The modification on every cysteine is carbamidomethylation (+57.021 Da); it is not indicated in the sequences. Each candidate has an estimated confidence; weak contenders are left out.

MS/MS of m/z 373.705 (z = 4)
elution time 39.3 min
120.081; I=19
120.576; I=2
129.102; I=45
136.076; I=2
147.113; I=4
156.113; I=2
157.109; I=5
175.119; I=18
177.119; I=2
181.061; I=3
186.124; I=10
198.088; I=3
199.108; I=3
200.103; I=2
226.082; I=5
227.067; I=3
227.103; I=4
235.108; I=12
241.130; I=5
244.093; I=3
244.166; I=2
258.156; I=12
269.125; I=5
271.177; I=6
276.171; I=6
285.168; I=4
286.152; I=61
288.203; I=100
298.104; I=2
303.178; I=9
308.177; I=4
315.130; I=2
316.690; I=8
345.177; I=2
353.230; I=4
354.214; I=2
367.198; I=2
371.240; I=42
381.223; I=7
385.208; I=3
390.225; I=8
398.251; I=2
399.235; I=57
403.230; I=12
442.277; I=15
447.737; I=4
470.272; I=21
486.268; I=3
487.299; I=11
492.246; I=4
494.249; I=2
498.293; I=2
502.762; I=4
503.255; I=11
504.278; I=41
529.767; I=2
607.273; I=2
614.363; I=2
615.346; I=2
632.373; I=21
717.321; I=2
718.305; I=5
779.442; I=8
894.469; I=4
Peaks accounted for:
- y1 +R, 175.119
- y2 +L, 288.203
- y3 +D, 403.230
- y4 +T, 504.278
- y5 +K, 632.373
- y5 2+, 316.690
- y6 +F, 779.442
- y6 2+, 390.225
- y7 +D, 894.469
- y7 2+, 447.737
- b2 +RE, 286.152
- b3 +I, 399.235
- b4 +A, 470.272
- y1-H2O, 157.109
- y2-NH3, 271.177
- y4-H2O, 486.268
- y5-H2O, 614.363
- y5-NH3, 615.346
- y5-NH3 2+, 308.177
- y8-H2O 2+, 502.762
- y8-NH3 2+, 503.255
- b2-NH3, 269.125
- b3-H2O, 381.223
- a2, 258.156
- a3, 371.240
- a4, 442.277
- AQ internal, 200.103
- QD internal, 244.093
- FK internal, 276.171
- AQD internal, 315.130
- KTD internal, 345.177
- DFKT internal, 492.246
- F immonium, 120.081
Best match: REIAQDFKTDLR
Certainty: very high, 99%
Modified residues: none; Neutral mass: 1490.791 Da; Order taken from the database: R1-E2

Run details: The specimen is from Homo sapiens. The sample: clinical group: histologically normal; time: fetal; material: liver; extract: basic reversed-phase peptide fractionation; method: basic reversed-phase fractionation, LTQ Orbitrap Elite; fraction: 32. The spectra were recorded with HCD fragmentation.